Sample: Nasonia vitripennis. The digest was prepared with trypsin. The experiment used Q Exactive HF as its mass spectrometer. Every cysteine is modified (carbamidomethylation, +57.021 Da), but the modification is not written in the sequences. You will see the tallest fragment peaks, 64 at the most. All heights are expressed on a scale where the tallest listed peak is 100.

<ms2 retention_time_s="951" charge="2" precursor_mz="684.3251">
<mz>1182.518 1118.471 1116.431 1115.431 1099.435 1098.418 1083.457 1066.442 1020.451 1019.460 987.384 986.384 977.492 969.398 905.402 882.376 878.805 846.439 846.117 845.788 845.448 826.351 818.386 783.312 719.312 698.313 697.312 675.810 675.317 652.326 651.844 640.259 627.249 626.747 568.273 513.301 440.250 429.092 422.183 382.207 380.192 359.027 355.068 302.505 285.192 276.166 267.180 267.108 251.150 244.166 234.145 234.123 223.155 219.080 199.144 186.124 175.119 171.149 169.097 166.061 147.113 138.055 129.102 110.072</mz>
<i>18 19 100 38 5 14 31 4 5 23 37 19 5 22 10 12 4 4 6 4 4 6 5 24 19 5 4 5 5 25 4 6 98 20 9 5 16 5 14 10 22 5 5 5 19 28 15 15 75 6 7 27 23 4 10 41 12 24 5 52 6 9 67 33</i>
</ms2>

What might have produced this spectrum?
GKVNSVVM[+15.9949]DSCR (confidence 0.99)

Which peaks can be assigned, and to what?
169.097 is b2-NH3 | 175.119 is y1 | 186.124 is b2 | 267.180 is b3-H2O | 285.192 is b3 | 382.207 is b4-NH3 | 422.183 is y3 | 652.326 is p-CH4SO 2+ | 675.317 is p-H2O 2+ | 675.810 is p-NH3 2+ | 719.312 is y6-CH4SO | 783.312 is y6 | 818.386 is y7-CH4SO | 882.376 is y7 | 1019.460 is y9-CH4SO | 1083.457 is y9 | 1182.518 is y10
Another precursor seems to contribute: IHECEEYETR, charge 2, m/z 683.29; its peaks: 251.150 is b2 | 276.166 is y2 | 380.192 is b3 | 568.273 is y4 | 697.312 is y5 | 986.384 is y7 | 1115.431 is y8